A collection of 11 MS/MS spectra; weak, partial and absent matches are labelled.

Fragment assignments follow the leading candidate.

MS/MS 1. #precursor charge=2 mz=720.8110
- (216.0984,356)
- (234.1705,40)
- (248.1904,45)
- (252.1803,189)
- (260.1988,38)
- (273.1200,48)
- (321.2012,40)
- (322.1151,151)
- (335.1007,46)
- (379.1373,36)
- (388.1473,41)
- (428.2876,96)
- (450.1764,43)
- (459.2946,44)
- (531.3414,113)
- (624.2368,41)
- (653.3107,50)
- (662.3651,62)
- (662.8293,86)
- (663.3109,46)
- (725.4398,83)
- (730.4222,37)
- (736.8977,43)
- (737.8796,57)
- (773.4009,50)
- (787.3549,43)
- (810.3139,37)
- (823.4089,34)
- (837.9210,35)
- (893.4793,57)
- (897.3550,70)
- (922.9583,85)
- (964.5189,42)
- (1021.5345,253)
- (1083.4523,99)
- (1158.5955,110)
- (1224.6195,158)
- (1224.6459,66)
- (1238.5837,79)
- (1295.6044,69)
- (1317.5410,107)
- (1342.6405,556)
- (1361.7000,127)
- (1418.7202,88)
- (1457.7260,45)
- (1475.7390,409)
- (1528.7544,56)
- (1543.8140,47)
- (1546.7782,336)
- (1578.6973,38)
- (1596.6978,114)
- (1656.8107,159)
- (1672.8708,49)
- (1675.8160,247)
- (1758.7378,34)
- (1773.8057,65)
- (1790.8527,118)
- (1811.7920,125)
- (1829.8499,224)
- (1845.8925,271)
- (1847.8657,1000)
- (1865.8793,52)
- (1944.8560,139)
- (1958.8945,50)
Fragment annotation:
260.1988 y2 +IK
428.2876 y4 +PA
730.4222 y7 +SQS
893.4793 y8 +Y
964.5189 y9 +A
1021.5345 y10 +G
1158.5955 y11 +H
322.1151 b3-H3PO4
379.1373 b4-H3PO4
450.1764 b5-H3PO4
1083.4523 b11-H3PO4
Proposed sequence: S[+79.9663]DHGAYSQSPAIK [fairly confident, 90%]
Elemental formula: C58H90N17O24P
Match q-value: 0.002

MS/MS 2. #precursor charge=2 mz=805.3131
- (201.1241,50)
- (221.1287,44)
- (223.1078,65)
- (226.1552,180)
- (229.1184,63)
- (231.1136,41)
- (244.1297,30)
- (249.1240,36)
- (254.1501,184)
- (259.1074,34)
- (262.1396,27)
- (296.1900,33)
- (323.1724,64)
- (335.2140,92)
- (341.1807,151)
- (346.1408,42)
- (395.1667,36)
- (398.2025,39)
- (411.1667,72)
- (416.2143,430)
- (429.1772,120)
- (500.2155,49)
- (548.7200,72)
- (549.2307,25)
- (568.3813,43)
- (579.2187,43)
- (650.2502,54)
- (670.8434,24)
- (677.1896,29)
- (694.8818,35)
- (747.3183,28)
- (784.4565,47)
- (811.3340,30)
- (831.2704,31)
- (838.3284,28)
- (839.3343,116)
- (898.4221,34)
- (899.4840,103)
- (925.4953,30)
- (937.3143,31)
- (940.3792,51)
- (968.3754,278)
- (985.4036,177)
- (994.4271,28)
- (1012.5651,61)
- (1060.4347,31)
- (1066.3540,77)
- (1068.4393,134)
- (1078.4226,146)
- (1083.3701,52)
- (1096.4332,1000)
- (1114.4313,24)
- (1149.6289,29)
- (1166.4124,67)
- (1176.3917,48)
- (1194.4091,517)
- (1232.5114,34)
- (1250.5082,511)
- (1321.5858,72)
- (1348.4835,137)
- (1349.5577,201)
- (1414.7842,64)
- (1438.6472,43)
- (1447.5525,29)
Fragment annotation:
262.1396 y3 +VSG
416.2143 y5 +PG
259.1074 b2 +[-17.0265]-QF
346.1408 b3 +S
937.3143 b8
1066.3540 b9 +E
1194.4091 b10 +Q
1348.4835 b12 +PG
1447.5525 b13 +V
244.1297 y3-H2O
398.2025 y5-H2O
994.4271 y10-H3PO4
429.1772 b4-H2O
500.2155 b5-H2O
839.3343 b8-H3PO4
968.3754 b9-H3PO4
1096.4332 b10-H3PO4
1176.3917 b10-H2O
548.7200 b10-H3PO4++
1250.5082 b12-H3PO4
231.1136 a2
1166.4124 a10
254.1501 internal PGV
341.1807 internal PGVS
395.1667 internal HEQ
Proposed sequence: [-17.0265]-QFSTAS[+79.9663]DHEQPGVSG [tentative, 50%]; else [-17.0265]-QFST[+79.9663]ASDHEQPGVSG [tentative, 45%]
The fragments leave the site open.

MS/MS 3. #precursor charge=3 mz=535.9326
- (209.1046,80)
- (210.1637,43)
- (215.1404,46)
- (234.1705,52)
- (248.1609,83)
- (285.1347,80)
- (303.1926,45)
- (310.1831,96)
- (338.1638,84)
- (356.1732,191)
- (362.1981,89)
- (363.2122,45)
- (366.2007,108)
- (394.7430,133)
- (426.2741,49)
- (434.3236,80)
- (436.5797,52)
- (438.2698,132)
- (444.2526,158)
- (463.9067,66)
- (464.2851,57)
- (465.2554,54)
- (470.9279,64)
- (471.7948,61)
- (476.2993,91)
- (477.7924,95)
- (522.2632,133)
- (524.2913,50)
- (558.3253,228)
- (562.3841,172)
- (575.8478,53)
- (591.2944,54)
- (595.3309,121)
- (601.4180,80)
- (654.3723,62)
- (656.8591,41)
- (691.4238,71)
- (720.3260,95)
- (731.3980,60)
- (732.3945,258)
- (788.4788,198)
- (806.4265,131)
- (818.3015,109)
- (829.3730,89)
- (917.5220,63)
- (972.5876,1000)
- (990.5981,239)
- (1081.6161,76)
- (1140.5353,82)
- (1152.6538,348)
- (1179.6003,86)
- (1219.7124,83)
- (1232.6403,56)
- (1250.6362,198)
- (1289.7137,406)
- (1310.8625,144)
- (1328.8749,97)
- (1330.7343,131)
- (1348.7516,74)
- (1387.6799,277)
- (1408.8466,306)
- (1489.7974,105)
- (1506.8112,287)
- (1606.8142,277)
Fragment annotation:
248.1609 y2 +TK
362.1981 y3 +N
558.3253 y5 +PV
1179.6003 y10
1250.6362 y11 +A
1387.6799 y12 +H
356.1732 b3 +AFH
444.2526 y4-NH3
1081.6161 y10-H3PO4
1152.6538 y11-H3PO4
1289.7137 y12-H3PO4
338.1638 b3-H2O
Proposed sequence: AFHAALRNS[+79.9663]PVNTK [tentative, 55%]

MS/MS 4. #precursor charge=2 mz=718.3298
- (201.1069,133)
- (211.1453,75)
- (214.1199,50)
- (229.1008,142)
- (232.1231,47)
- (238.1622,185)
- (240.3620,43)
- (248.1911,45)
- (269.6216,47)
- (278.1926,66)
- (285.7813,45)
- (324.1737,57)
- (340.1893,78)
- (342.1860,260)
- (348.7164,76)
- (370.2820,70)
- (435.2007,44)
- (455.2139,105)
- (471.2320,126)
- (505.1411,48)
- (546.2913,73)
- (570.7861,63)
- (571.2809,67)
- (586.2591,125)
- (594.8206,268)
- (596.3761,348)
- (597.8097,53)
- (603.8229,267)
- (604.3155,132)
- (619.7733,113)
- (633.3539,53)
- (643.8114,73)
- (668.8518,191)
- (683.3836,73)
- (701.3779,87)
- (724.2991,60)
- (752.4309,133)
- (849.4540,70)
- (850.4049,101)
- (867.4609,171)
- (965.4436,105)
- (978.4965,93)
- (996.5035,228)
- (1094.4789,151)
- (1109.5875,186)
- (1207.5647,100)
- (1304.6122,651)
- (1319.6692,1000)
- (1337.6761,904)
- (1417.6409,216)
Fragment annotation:
1094.4789 y8
1207.5647 y9 +I
1304.6122 y10 +P
229.1008 b2 +MP
342.1860 b3 +I
996.5035 y8-H3PO4
1109.5875 y9-H3PO4
603.8229 y10-H3PO4++
643.8114 y10-H2O++
324.1737 b3-H2O
201.1069 a2
Proposed sequence: MPIVTRS[+79.9663]S[+79.9663]TKR [doubtful, 15%]; else MPIVTRS[+79.9663]ST[+79.9663]KR [doubtful, 10%]; else MPIVTRSS[+79.9663]T[+79.9663]KR [doubtful, 5%]
The fragments leave the site open.

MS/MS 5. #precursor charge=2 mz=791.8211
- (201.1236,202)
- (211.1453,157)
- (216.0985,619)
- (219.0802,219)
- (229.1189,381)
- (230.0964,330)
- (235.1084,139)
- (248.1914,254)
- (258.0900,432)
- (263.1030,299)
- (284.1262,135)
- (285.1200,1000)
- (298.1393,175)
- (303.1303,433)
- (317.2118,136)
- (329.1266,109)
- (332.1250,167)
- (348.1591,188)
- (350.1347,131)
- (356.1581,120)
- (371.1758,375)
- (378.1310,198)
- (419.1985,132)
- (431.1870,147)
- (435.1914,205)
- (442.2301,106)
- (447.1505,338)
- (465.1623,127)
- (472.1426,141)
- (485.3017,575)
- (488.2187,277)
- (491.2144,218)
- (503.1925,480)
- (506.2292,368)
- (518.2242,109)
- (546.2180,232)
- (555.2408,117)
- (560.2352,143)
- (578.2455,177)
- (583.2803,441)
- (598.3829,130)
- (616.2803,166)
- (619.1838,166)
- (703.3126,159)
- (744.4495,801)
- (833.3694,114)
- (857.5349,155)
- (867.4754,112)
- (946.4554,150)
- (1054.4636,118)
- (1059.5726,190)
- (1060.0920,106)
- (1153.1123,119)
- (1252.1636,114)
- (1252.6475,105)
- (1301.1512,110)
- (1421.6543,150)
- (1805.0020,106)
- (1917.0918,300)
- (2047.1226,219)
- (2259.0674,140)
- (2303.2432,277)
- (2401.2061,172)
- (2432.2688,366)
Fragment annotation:
472.1426 y4
619.1838 y5 +M[+15.9949]
229.1189 b2 +ID
491.2144 b4 +FD
578.2455 b5 +S
216.0985 y2-H3PO4
303.1303 y3-H3PO4
560.2352 b5-H2O
833.3694 b8-H2O
946.4554 b9-H2O
201.1236 a2
Proposed sequence: IDFDSVSSIM[+15.9949]ASS[+79.9663]Q [fairly confident, 95%]
Elemental formula: C62H100N15O29PS

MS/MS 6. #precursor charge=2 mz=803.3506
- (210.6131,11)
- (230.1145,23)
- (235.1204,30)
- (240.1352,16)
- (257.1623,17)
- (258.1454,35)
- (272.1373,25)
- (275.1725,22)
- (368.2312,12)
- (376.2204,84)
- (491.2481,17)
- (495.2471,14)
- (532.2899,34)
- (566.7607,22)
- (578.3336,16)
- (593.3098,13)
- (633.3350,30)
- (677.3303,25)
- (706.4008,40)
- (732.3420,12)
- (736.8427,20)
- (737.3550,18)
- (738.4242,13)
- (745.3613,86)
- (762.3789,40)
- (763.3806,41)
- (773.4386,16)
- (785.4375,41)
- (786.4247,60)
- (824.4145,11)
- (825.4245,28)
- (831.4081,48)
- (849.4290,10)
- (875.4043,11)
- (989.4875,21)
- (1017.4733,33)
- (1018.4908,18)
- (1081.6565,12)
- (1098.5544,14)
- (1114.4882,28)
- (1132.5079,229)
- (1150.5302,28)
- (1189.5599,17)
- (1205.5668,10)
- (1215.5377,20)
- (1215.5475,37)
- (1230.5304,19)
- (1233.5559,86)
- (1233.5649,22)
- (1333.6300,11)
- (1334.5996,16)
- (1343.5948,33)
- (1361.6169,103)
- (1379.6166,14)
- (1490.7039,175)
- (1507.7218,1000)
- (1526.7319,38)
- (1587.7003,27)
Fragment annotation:
275.1725 y2 +QK
376.2204 y3 +T
491.2481 y4 +D
677.3303 y5 +W
272.1373 b2 +RD
532.2899 b4 +LF
633.3350 b5 +T
762.3789 b6 +E
257.1623 y2-H2O
258.1454 y2-NH3
745.3613 b6-NH3
831.4081 b7-H3PO4
1017.4733 b8-H3PO4
1132.5079 b9-H3PO4
566.7607 b9-H3PO4++
1233.5559 b10-H3PO4
1361.6169 b11-H3PO4
Proposed sequence: RDLFTES[+79.9663]WDTQK [confident, 99%]
Elemental formula: C67H101N18O26P
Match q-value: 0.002

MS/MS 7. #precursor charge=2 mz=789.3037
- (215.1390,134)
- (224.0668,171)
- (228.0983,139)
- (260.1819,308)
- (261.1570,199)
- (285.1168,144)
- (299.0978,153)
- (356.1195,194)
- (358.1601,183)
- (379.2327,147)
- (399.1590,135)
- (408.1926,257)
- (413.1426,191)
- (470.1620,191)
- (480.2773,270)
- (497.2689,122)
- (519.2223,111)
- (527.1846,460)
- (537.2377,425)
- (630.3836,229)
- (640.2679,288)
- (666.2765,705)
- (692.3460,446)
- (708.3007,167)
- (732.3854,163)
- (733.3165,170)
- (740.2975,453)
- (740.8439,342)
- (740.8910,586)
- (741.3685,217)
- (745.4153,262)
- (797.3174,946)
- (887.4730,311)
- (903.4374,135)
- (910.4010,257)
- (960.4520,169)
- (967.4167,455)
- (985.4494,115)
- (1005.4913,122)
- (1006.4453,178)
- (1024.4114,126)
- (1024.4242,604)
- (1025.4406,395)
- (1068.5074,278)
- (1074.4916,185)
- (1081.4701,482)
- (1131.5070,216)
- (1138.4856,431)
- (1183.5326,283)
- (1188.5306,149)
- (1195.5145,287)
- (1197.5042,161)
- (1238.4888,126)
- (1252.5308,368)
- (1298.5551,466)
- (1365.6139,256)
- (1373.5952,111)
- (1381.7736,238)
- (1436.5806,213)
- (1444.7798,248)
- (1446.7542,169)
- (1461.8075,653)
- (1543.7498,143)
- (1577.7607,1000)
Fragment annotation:
261.1570 y2 +NK
408.1926 y3 +M[+15.9949]
537.2377 y4 +E
666.2765 y5 +E
797.3174 y6 +M
910.4010 y7 +L
967.4167 y8 +G
1024.4242 y9 +G
1081.4701 y10 +G
1138.4856 y11 +G
1195.5145 y12 +G
1252.5308 y13 +G
519.2223 y4-H2O
733.3165 y6-CH4SO
960.4520 y9-CH4SO
1006.4453 y9-H2O
1074.4916 y11-CH4SO
1131.5070 y12-CH4SO
1188.5306 y13-CH4SO
228.0983 b3-H3PO4
285.1168 b4-H3PO4
399.1590 b6-H3PO4
Proposed sequence: AS[+79.9663]SGGGGGGLMEEM[+15.9949]NK [tentative, 55%]; else ASS[+79.9663]GGGGGGLMEEM[+15.9949]NK [tentative, 45%]
The fragments leave the site open.

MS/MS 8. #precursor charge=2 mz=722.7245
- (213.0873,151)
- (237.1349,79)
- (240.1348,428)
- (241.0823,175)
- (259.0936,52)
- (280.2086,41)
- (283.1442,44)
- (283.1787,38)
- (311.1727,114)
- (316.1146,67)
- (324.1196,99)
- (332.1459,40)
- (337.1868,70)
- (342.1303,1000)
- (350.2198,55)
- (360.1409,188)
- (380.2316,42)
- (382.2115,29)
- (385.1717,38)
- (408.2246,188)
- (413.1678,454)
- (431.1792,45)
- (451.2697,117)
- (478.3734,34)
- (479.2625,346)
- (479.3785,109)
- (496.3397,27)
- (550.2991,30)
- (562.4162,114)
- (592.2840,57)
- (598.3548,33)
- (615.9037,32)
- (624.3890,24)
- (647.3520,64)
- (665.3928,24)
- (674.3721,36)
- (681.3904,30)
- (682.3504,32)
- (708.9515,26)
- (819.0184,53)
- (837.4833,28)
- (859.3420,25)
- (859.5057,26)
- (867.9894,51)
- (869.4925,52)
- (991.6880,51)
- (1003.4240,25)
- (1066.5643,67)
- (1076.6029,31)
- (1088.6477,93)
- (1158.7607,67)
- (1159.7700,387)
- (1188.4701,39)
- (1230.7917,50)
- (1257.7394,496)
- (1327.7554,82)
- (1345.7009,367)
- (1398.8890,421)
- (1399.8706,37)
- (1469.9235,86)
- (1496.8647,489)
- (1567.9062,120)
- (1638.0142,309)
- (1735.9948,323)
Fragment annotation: none made
Proposed sequence: unassigned

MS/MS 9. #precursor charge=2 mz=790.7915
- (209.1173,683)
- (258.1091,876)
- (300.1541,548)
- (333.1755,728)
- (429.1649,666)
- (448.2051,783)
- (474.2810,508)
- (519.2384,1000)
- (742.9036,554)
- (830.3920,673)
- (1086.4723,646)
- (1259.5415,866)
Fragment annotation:
333.1755 y3 +ADK
448.2051 y4 +D
519.2384 y5 +A
300.1541 b3 +LGE
830.3920 y8-H3PO4
258.1091 internal GEA
Proposed sequence: LGEAS[+79.9663]DS[+79.9663]ELADADK [fairly confident, 90%]
Elemental formula: C57H95N15O33P2
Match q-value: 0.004

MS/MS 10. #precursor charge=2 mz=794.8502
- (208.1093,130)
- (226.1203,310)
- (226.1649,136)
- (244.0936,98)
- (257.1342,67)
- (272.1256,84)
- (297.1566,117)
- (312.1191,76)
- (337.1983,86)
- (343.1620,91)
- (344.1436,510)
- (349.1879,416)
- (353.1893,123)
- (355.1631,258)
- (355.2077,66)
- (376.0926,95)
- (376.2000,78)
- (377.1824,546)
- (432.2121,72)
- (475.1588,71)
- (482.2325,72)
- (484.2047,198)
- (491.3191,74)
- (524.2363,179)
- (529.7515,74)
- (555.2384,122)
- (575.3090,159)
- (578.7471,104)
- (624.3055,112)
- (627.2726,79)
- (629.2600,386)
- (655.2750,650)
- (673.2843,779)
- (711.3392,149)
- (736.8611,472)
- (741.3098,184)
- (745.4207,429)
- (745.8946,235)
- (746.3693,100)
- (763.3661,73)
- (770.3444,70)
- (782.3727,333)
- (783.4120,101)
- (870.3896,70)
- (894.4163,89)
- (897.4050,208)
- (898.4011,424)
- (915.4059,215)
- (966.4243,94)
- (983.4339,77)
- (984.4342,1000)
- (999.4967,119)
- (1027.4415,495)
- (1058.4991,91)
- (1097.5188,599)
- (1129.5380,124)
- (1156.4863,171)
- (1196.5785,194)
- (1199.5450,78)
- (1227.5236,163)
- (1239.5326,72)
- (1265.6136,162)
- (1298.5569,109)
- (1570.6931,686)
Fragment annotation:
782.3727 y5
897.4050 y6 +D
984.4342 y7 +S
226.1203 b2 +QP
1199.5450 b10
966.4243 y7-H2O
484.2047 y7-NH3++
1265.6136 y10-H3PO4
673.2843 y10-H2O++
208.1093 b2-H2O
Proposed sequence: QPLS[+79.9663]VSDRHVY[+79.9663]K [leaning, 65%]; else QPLSVS[+79.9663]DRHVY[+79.9663]K [doubtful, 5%]
The fragments leave the site open.

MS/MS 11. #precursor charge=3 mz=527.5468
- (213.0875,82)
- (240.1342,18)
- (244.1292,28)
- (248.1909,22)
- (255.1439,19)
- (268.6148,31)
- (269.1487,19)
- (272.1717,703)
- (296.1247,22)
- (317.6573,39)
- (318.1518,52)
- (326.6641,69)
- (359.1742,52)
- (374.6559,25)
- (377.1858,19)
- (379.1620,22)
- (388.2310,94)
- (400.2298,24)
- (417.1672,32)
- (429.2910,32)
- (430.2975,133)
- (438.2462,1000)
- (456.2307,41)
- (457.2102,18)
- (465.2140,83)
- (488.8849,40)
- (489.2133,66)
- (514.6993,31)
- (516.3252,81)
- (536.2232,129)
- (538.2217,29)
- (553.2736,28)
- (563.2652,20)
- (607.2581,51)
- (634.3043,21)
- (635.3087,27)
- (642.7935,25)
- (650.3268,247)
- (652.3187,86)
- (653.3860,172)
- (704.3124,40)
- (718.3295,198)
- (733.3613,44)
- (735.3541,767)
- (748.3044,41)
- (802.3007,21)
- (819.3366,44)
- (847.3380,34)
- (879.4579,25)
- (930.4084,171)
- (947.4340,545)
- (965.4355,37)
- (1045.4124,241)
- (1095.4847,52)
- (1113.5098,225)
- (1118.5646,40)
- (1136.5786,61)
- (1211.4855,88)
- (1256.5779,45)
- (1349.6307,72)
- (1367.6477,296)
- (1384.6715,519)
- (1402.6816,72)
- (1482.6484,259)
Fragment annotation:
272.1717 y2 +PR
536.2232 y4 +PS[+79.9663]
268.6148 y4++
748.3044 y6 +PD
374.6559 y6++
244.1292 b2 +KD
400.2298 b3 +R
269.1487 b4++ +H
652.3187 b5 +D
326.6641 b5++
417.1672 b6++ +T[+79.9663]
1045.4124 b8 +PD
255.1439 y2-NH3
438.2462 y4-H3PO4
553.2736 y5-H3PO4
650.3268 y6-H3PO4
634.3043 b5-H2O
317.6573 b5-H2O++
318.1518 b5-NH3++
735.3541 b6-H3PO4
947.4340 b8-H3PO4
514.6993 b8-NH3++
1211.4855 b10-H3PO4
213.0875 internal PD
Proposed sequence: KDRHDT[+79.9663]PDPS[+79.9663]PR [fairly confident, 95%]
Elemental formula: C58H95N21O27P2
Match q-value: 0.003

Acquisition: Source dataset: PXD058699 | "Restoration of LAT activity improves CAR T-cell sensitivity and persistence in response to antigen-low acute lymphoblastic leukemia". The sample derives from Homo sapiens. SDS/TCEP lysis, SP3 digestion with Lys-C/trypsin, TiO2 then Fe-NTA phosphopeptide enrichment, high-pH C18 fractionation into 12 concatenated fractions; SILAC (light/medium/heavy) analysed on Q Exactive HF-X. Digestion was done with trypsin. Run on Q Exactive HF-X. Fragment peaks have been charge-reduced to 1+ wherever their charge could be determined.